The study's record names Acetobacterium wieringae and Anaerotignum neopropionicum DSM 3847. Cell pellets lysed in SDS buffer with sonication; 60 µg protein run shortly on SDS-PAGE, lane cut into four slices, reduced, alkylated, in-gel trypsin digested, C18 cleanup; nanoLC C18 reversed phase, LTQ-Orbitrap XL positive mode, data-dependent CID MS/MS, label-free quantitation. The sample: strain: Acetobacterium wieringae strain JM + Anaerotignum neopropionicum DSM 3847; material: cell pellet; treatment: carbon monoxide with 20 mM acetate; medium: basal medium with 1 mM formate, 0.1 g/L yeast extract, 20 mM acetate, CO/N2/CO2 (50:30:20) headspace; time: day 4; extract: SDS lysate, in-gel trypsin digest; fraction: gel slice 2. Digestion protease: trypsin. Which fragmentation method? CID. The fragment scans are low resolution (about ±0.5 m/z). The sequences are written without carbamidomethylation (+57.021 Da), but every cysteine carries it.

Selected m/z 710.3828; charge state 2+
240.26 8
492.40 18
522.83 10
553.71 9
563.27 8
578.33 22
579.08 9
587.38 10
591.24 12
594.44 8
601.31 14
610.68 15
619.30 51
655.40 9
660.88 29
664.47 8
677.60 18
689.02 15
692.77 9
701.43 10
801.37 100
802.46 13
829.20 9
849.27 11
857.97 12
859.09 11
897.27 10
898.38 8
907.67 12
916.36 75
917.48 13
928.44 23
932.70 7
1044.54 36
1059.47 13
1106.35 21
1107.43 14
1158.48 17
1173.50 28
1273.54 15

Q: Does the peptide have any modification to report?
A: The answer is no.

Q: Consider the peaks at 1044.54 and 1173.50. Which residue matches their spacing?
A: The residue mass of glutamate (E) is 129.04, which matches the gap of 128.96.

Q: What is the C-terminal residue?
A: Lysine [K].

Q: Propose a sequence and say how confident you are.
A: VFEKDPIVMVDK (almost certain, 99%)

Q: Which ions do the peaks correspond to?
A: y9++ = 522.83 | y10-H2O++ = 578.33 | y10++ = 587.38 | y5 = 591.24 | b5-H2O = 601.31 | b5 = 619.30 | y11++ = 660.88 | prec-H2O++ = 701.43 | y7 = 801.37 | y7 isotope = 802.46 | y8 = 916.36 | y8 isotope = 917.48 | b8 = 928.44 | y9 = 1044.54 | b9 = 1059.47 | b10 = 1158.48 | y10 = 1173.50 | b11 = 1273.54

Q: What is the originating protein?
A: Carbon monoxide dehydrogenase (cooS, A0ABY6HEK5, Acetobacterium wieringae), residues 607 to 618.

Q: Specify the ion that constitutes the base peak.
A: Ion: y7. m/z: 801.37. Corresponds to the last 7 residues (PIVMVDK), charge 1+.

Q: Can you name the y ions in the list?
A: y5, y7, y8, y9, y10 and y11.